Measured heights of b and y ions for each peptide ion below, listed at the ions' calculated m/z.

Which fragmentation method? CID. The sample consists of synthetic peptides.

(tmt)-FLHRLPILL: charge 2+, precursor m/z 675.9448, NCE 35
610.3975 / 100 [b_8^2+]
553.8555 / 44 [b_7^2+]
861.5669 / 17 [y_7]
974.6509 / 16 [y_8]
377.2386 / 14 [b_1]
490.3227 / 12 [b_2]
392.2450 / 10 [b_4^2+]
627.3816 / 10 [b_3]
497.3134 / 8 [b_6^2+]
724.5080 / 7 [y_6]
783.4827 / 7 [b_4]
448.7870 / 6 [b_5^2+]
896.5668 / 6 [b_5]
431.2871 / 5 [y_7^2+]
455.3228 / 5 [y_4]
1106.7036 / 5 [b_7]
568.4069 / 4 [y_5]
245.1860 / 2 [y_2]
487.8291 / 1 [y_8^2+]

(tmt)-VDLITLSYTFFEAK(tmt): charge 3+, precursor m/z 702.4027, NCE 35
376.2757 / 100 [y_1]
447.3128 / 72 [y_2]
723.4238 / 45 [y_4]
576.3555 / 41 [y_3]
670.4337 / 22 [b_4]
884.5654 / 22 [b_6]
567.8053 / 17 [y_7^2+]
971.5975 / 14 [b_7]
870.4922 / 12 [y_5]
774.9292 / 9 [y_11^2+]
1134.6608 / 9 [b_8]
1235.7085 / 9 [b_9]
486.2736 / 6 [y_6^2+]
557.3496 / 6 [b_3]
611.3213 / 6 [y_8^2+]
831.4713 / 6 [y_12^2+]
1382.7769 / 6 [b_10]
667.8633 / 5 [y_9^2+]
771.4814 / 5 [b_5]
435.7498 / 3 [y_5^2+]
444.2656 / 3 [b_2]
888.9847 / 3 [y_13^2+]
362.2156 / 2 [y_4^2+]
718.3871 / 2 [y_10^2+]

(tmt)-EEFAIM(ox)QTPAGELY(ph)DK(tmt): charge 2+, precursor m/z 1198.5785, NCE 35
819.4450 / 100 [b_5]
706.3609 / 68 [b_4]
1033.4805 / 52 [y_6]
1094.5389 / 48 [b_7]
1104.5176 / 40 [y_7]
376.2757 / 38 [y_1]
1577.7120 / 31 [y_11]
635.3238 / 30 [b_3]
1302.6180 / 29 [y_9]
966.4804 / 28 [b_6]
1201.5703 / 26 [y_8]
488.2554 / 25 [b_2]
847.4164 / 24 [y_4]
1363.6765 / 19 [b_10]
734.3323 / 13 [y_3]
1549.7406 / 13 [b_12]
1690.7960 / 11 [y_12]
1761.8331 / 10 [y_13]
491.3027 / 8 [y_2]
359.2128 / 7 [b_1]
1662.8246 / 7 [b_13]
1908.9016 / 7 [y_14]
1420.6980 / 5 [b_11]
1905.8542 / 4 [b_14]
954.9544 / 2 [y_14^2+]
1292.6394 / 2 [b_9]
845.9017 / 1 [y_12^2+]

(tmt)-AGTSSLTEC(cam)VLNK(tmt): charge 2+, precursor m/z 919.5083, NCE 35
862.5018 / 100 [y_5]
603.4027 / 86 [y_3]
1092.5920 / 83 [y_7]
490.3187 / 77 [y_2]
976.5148 / 72 [b_8]
1235.6139 / 60 [b_10]
746.4246 / 56 [b_6]
1136.5455 / 55 [b_9]
991.5444 / 52 [y_6]
847.4723 / 51 [b_7]
1348.6980 / 51 [b_11]
633.3405 / 48 [b_5]
376.2757 / 45 [y_1]
1462.7410 / 35 [b_12]
1205.6761 / 33 [y_8]
702.4711 / 31 [y_4]
1292.7081 / 29 [y_9]
1379.7402 / 29 [y_10]
1537.8093 / 28 [y_12]
546.3085 / 26 [b_4]
459.2765 / 23 [b_3]
1480.7878 / 21 [y_11]
301.2073 / 15 [b_1]
358.2288 / 8 [b_2]
769.4083 / 1 [y_12^2+]

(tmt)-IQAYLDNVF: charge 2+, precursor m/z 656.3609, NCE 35
1047.5673 / 100 [b_7]
705.4133 / 75 [b_4]
818.4974 / 75 [b_5]
343.2543 / 50 [b_1]
542.3500 / 25 [b_3]
933.5243 / 25 [b_6]

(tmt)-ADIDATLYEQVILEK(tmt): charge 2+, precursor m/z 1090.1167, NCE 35
644.3453 / 100 [b_4]
1535.8882 / 85 [y_11]
1250.7194 / 55 [y_8]
929.5141 / 42 [b_7]
416.2343 / 39 [b_2]
1448.7471 / 39 [b_11]
618.4024 / 37 [y_3]
731.4865 / 34 [y_4]
958.6135 / 32 [y_6]
1221.6200 / 31 [b_9]
1464.8511 / 30 [y_10]
1561.8311 / 30 [b_12]
816.4301 / 29 [b_6]
1363.8035 / 29 [y_9]
505.3183 / 22 [y_2]
1349.6786 / 22 [b_10]
1803.9578 / 22 [b_14]
715.3824 / 21 [b_5]
1763.9993 / 21 [y_13]
376.2757 / 20 [y_1]
1650.9152 / 19 [y_12]
1674.9152 / 18 [b_13]
830.5549 / 17 [y_5]
529.3184 / 11 [b_3]
1092.5775 / 7 [b_8]
1879.0261 / 7 [y_14]
732.9292 / 6 [y_10^2+]

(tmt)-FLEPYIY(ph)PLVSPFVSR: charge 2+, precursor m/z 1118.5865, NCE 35
619.3653 / 100 [b_3]
692.3726 / 39 [y_6]
490.3227 / 36 [b_2]
1617.8076 / 35 [y_13]
377.2386 / 28 [b_1]
1001.5778 / 22 [y_9]
605.3406 / 17 [y_5]
879.4814 / 17 [b_5]
992.5654 / 16 [b_6]
1520.7549 / 16 [y_12]
1235.5951 / 13 [b_7]
1244.6075 / 9 [y_10]
791.4410 / 7 [y_7]
1357.6915 / 7 [y_11]
1544.8003 / 7 [b_10]
1728.8851 / 4 [b_12]
508.2878 / 3 [y_4]
716.4180 / 3 [b_4]
361.2194 / 2 [y_3]
873.9288 / 2 [y_14^2+]
904.5251 / 2 [y_8]
930.4708 / 2 [y_15^2+]
1445.7319 / 2 [b_9]
1631.8324 / 2 [b_11]
1859.9343 / 2 [y_15]
622.8074 / 1 [y_10^2+]
1746.8502 / 1 [y_14]

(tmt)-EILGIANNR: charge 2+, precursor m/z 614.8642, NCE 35
755.4865 / 100 [b_5]
870.5156 / 99 [y_8]
359.2128 / 96 [b_1]
757.4315 / 96 [y_7]
644.3475 / 85 [y_6]
585.3809 / 82 [b_3]
472.2969 / 79 [b_2]
642.4024 / 71 [b_4]
826.5236 / 57 [b_6]
940.5665 / 29 [b_7]
1054.6094 / 28 [b_8]
474.2419 / 25 [y_4]
587.3260 / 13 [y_5]
403.2048 / 7 [y_3]
289.1619 / 5 [y_2]
175.1190 / 3 [y_1]
237.6246 / 2 [y_4^2+]

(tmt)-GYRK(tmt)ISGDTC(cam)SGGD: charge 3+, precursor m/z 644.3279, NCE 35
668.3929 / 100 [b_8^2+]
606.3561 / 45 [b_3]
870.9588 / 17 [b_12^2+]
596.1981 / 15 [y_6]
842.4481 / 11 [b_11^2+]
899.4695 / 8 [b_13^2+]
798.9321 / 7 [b_10^2+]
538.8527 / 6 [b_5^2+]
718.9167 / 6 [b_9^2+]
711.2250 / 5 [y_7]
482.3106 / 4 [b_4^2+]
582.3687 / 4 [b_6^2+]
335.1198 / 3 [y_4]
822.8961 / 3 [y_13^2+]
248.0877 / 2 [y_3]
495.1504 / 2 [y_5]
610.8794 / 2 [b_7^2+]
450.2550 / 1 [b_2]
741.3644 / 1 [y_12^2+]
768.2465 / 1 [y_8]

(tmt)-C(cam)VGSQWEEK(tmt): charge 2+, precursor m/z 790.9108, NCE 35
1092.5522 / 100 [y_7]
390.2009 / 74 [b_1]
505.3183 / 73 [y_2]
1191.6207 / 72 [y_8]
1076.5033 / 66 [b_7]
376.2757 / 57 [y_1]
820.4402 / 54 [y_4]
761.3813 / 51 [b_5]
1205.5459 / 49 [b_8]
489.2693 / 33 [b_2]
634.3609 / 30 [y_3]
948.4988 / 22 [y_5]
546.2907 / 21 [b_3]
633.3228 / 19 [b_4]
1035.5309 / 19 [y_6]
947.4606 / 18 [b_6]
596.3140 / 4 [y_8^2+]
518.2690 / 2 [y_6^2+]